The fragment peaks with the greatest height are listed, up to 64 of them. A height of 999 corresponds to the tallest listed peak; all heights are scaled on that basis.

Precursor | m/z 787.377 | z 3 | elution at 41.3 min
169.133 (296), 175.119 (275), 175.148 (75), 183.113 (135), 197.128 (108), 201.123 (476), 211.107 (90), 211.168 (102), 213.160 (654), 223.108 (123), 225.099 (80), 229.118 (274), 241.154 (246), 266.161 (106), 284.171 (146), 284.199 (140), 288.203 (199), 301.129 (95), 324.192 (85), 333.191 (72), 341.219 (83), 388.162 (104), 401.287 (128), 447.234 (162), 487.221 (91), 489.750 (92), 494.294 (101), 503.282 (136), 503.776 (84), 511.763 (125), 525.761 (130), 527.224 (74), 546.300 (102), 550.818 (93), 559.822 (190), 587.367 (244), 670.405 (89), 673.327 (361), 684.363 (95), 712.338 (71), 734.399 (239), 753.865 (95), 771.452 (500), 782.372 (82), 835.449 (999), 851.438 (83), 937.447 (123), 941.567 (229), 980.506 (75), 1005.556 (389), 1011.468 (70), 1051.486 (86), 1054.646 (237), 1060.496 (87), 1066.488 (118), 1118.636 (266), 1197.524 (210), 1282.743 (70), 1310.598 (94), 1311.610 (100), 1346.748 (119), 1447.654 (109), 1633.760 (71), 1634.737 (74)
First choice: [Delta:H(2)C(2)]-TIVSHYWHLMETYPEYHK
Estimated probability: 0.75
Annotation: a2 (213.160), b2 (241.154), y2-H2O (266.161), y2 (284.171), int SHY (388.162), y3 (447.234), b8^2 (525.761), int PEYH (527.224), b5-H2O (546.300), y5 (673.327), b11^2 (712.338), b12-H2O^2 (753.865), y7 (937.447), y16-H2O^2 (1051.486), y16^2 (1060.496), y8 (1066.488), y9 (1197.524), y10 (1310.598), y10 isotope (1311.610), y11 (1447.654), y12 (1633.760)

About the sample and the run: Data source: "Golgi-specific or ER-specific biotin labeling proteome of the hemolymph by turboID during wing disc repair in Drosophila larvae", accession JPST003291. The sample was sourced from Drosophila melanogaster. Recorded for this sample: material: larval hemolymph; genotype: fat body Mgat2-V5-TurboID (Golgi-targeted); treatment: wing disc ablation. The protease used was trypsin. The fragmentation method was HCD, and the measurements were made on Q Exactive.